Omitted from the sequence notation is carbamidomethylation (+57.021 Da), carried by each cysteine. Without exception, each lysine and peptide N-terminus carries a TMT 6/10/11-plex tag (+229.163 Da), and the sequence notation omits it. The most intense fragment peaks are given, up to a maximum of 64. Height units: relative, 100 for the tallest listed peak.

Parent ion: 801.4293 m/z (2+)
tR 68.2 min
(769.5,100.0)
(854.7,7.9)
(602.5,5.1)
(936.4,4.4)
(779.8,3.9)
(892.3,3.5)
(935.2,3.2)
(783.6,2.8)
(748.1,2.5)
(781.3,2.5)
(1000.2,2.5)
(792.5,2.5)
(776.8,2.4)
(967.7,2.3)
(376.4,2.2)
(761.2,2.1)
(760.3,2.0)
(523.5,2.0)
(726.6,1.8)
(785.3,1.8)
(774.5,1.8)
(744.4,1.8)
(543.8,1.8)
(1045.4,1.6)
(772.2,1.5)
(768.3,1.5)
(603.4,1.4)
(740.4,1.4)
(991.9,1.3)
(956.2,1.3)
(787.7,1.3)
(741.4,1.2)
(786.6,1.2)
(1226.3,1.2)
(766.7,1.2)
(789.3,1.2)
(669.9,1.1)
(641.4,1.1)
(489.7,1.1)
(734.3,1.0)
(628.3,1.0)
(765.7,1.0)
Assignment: M(+15.99)EEYSDLLK 90%
Theoretical neutral mass: 1600.8424 Da
Explained intensity: 7%
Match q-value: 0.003
From protein: Nesprin-2 (SYNE2, Q8WXH0)
Protein's organism: Homo sapiens
Stretches of unproven order: M1-E3, Y4-D6
Fragment ions:
  376.4 y(1)
  602.5 y(3)
  603.4 y(3) M+1
  792.5 prec-H2O^2+
  967.7 y(6)

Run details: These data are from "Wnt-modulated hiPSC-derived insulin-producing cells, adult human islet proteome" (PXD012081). The biological source of the sample is Homo sapiens. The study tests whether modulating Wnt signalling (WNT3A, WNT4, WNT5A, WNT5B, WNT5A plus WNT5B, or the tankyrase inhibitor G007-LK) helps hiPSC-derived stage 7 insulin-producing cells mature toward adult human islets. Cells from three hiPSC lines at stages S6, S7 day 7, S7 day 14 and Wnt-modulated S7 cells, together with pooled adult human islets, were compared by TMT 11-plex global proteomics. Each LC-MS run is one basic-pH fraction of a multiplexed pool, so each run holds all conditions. Experimental condition: run type: fraction series; material: hiPSC-derived pancreatic endocrine cells and adult pancreatic islets (mixed in TMT pool); extract: basic pH reversed-phase peptide fraction. Protein cleavage by trypsin. Instrument and fragmentation method: Orbitrap Fusion, CID. MS2 resolution: low (0.5 m/z tolerance).